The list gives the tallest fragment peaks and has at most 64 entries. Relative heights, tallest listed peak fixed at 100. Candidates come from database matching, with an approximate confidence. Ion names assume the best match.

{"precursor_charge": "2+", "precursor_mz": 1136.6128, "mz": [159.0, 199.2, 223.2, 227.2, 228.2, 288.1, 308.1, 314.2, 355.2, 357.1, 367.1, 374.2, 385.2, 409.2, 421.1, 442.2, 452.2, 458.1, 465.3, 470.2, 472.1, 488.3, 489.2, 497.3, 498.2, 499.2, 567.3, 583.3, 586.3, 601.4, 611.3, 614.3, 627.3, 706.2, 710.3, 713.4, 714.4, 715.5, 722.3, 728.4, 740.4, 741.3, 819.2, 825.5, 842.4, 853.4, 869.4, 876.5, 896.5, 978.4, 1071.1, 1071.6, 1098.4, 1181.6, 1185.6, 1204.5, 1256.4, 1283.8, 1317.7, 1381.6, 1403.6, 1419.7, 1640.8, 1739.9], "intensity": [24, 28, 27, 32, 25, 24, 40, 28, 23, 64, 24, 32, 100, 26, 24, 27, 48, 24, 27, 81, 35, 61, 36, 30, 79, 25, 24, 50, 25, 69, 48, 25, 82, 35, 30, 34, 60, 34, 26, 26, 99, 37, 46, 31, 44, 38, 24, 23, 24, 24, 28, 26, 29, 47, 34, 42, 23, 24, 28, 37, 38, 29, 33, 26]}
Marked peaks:
374.2	y4
488.3	y5 +N
601.4	y6 +L
714.4	y7 +L
842.4	y8 +Q
1185.6	y11 +DDI
1419.7	y13 +YA
710.3	y13++
498.2	b5
611.3	b6 +I
740.4	b7 +E
853.4	b8 +I
1317.7	b12
1071.1	y20-H2O++
722.3	b7-H2O
470.2	y5-H2O or a5
583.3	y6-H2O or a6
825.5	a8 or y8-NH3
499.2	b5 isotope
715.5	y7 isotope
741.3	b7 isotope
Possible sequences:
  LPTGEIEIYADDIQLLNGLGK (99%)
Share of listed intensity explained: 40%
Backbone bonds with an ion: 11 of 20
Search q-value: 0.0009
Taxon: Trichodesmium erythraeum
Residues the ladder does not order: L1-E5, Y9-A10, G18-K21

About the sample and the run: The sample was prepared from Trichodesmium erythraeum IMS101. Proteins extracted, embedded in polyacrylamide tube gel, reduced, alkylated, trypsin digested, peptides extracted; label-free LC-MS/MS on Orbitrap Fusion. Sample conditions: strain: IMS101. The proteins underwent trypsin digestion. Instrument | Orbitrap Fusion. Expect fragment mass errors of up to 0.5 m/z.